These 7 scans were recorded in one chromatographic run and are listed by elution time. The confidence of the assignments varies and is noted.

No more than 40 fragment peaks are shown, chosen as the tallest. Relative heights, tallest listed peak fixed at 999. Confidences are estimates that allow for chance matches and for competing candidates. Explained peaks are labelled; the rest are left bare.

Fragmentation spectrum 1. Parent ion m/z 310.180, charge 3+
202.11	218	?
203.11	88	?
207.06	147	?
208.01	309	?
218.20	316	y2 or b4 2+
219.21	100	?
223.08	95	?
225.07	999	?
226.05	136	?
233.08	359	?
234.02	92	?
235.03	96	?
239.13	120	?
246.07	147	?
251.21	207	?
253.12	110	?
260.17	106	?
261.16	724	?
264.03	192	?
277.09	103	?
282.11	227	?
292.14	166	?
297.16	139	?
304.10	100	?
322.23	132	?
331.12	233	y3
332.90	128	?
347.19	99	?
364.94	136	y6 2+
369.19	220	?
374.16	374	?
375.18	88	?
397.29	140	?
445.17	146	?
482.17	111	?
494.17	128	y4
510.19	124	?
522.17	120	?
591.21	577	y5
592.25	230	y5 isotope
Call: LSHPYLAK
Estimated confidence: 0.98
Matched intensity: 20% | Measured neutral mass: 927.518 Da

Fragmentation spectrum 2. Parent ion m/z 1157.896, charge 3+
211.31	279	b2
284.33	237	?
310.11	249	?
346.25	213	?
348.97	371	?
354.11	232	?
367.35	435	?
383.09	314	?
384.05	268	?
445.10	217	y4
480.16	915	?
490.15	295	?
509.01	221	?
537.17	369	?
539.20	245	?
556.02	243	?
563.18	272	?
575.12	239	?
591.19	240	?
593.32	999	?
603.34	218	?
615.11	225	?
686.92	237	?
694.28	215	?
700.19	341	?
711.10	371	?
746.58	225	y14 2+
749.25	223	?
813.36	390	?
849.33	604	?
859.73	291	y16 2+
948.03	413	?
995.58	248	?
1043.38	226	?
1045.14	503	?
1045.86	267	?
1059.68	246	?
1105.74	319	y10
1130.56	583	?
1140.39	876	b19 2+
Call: LPFPLM(ox)YM(ox)VIEDC(cam)LPEGIESFNRDGAAAKR
Estimated confidence: 0.60
Lower-ranked matches: other (0.40)
Measured neutral mass: 3470.666 Da

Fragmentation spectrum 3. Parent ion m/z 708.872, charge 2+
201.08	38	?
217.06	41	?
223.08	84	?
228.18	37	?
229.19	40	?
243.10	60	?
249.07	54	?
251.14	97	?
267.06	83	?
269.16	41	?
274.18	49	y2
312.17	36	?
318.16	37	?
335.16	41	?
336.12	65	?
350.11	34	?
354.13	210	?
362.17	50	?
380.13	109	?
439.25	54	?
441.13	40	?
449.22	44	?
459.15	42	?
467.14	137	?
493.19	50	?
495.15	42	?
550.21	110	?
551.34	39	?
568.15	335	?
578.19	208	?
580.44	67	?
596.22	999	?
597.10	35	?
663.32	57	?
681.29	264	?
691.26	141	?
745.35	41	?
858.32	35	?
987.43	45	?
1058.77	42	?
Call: GSNTAEILLEDVR
Estimated confidence: 0.60
Lower-ranked matches: other (0.40)
Measured neutral mass: 1415.729 Da

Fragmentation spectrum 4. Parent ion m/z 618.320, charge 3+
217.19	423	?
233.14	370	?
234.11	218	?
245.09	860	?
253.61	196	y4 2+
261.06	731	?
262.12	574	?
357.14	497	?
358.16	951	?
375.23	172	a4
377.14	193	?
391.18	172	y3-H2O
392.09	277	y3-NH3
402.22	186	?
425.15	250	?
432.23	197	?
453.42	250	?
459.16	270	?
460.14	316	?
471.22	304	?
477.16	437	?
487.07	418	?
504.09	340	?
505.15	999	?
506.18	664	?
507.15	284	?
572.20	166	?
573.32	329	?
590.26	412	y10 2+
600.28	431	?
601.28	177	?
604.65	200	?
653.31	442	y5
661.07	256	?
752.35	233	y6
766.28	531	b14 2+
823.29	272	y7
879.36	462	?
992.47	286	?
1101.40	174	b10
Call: GTMLRDDLQAVFPSFR
Estimated confidence: 0.90
Matched intensity: 19% | Measured neutral mass: 1851.938 Da

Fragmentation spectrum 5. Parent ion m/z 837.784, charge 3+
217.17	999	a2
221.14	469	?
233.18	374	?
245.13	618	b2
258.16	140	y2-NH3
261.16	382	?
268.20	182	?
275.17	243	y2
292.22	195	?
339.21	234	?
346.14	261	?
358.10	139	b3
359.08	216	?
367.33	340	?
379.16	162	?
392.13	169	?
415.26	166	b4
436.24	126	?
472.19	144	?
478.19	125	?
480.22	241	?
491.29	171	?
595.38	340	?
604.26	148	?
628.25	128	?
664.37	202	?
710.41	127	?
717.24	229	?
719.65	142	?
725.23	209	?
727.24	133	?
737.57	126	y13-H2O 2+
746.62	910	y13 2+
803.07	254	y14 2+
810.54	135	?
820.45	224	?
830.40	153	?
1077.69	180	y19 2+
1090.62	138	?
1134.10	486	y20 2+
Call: MLLGEDTFLPC(cam)TPHGIVELLKK
Estimated confidence: 0.90
Matched intensity: 41% | Measured neutral mass: 2510.330 Da

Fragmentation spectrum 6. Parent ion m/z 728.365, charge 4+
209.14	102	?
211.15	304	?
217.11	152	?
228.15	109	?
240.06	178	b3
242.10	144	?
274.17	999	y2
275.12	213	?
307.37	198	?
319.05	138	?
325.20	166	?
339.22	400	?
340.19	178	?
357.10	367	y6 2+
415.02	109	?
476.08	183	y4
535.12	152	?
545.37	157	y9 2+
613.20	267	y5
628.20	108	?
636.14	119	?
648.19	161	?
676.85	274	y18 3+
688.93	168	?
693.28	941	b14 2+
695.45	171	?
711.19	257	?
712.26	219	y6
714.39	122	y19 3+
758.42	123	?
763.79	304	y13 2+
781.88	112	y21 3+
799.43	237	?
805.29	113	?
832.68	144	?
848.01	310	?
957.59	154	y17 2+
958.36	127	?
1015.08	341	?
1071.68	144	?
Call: AAPLQSAMLNGFIAHALDFDDVHSDVR
Estimated confidence: 0.90
Matched intensity: 47% | Measured neutral mass: 2909.431 Da

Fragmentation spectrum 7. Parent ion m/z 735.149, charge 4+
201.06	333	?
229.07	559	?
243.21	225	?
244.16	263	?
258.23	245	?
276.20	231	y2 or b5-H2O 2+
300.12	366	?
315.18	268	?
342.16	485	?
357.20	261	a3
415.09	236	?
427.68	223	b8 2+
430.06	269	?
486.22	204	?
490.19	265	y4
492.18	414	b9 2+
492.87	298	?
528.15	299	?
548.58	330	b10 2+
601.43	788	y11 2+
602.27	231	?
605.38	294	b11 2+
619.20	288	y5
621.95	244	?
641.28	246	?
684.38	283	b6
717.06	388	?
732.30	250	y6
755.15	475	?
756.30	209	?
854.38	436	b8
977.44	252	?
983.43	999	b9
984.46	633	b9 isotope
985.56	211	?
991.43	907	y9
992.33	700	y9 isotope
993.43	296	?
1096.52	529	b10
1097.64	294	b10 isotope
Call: IRDIADAVELLIDLADPIGDSLETIEK
Estimated confidence: 0.90
Matched intensity: 55% | Measured neutral mass: 2936.567 Da

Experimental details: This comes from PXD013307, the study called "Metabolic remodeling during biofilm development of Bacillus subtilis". Taxonomy: Bacillus subtilis subsp. subtilis NCIB 3610 = ATCC 6051 = DSM 10. Experimental condition: strain: NCIB 3610; material: pellicle biofilm cells; time: 28 h. Protease used: trypsin. How were the ions fragmented? By HCD. MS2 resolution: low (0.5 m/z tolerance).